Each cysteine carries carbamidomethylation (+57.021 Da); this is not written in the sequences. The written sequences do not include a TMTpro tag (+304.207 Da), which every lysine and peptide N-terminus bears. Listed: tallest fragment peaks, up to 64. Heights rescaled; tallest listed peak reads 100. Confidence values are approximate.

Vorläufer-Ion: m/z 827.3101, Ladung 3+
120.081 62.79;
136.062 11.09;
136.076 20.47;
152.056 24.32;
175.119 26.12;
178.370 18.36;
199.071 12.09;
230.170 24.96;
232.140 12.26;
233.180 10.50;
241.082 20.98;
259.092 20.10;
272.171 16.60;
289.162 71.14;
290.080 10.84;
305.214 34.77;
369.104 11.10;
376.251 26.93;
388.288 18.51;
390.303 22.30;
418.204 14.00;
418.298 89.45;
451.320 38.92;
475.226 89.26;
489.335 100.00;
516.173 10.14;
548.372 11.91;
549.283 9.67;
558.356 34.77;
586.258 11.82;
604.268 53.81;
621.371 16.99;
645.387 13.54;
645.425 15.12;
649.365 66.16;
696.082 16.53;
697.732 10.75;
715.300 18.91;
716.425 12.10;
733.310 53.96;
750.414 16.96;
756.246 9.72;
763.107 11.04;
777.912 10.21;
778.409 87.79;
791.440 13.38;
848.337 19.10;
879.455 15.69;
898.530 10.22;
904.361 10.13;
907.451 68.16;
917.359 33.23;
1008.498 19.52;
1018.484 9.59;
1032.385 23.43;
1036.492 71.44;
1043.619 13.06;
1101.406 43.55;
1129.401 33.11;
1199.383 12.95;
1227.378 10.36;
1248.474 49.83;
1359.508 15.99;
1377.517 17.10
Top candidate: IACEEEFS[Phospho]DS[Phospho]DEEGEGGR (confident, 99%)
Elemental formula: C87[13C]7H145N23[15N]2O47P2S
Precursor error: -0.5 ppm
Share of listed intensity explained: 66%
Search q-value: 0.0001
Protein match: Histone deacetylase 1 (Hdac1, O09106)
Position in protein: 414-431
Organism: Mus musculus
Ions assigned: {"175.119": "y1 +R", "232.140": "y2 +G", "289.162": "y3 +G", "418.204": "y4 +E", "475.226": "y5 +G", "604.268": "y6 +E", "733.310": "y7 +E", "848.337": "y8 +D", "418.298": "b1 +I", "489.335": "b2 +A", "649.365": "b3 +C", "778.409": "b4 +E", "907.451": "b5 +E", "1036.492": "b6 +E", "586.258": "y6-H2O", "715.300": "y7-H2O", "917.359": "y9-H3PO4", "1032.385": "y10-H3PO4", "1199.383": "y11-H3PO4", "1018.484": "b6-H2O", "390.303": "a1", "621.371": "a3", "750.414": "a4", "879.455": "a5", "1008.498": "a6", "241.082": "int EE-H2O", "259.092": "int EE", "290.080": "int CE", "120.081": "immonium F", "305.214": "tag ion"}

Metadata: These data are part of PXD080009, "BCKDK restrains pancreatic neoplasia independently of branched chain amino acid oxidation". The biological material was derived from Mus musculus. Recorded for this sample: material: pancreas tissue; extract: phosphopeptide enrichment (Fe-NTA). Peptides were generated by digestion with trypsin. The instrument in this experiment was Orbitrap Fusion Lumos; ions were fragmented by HCD.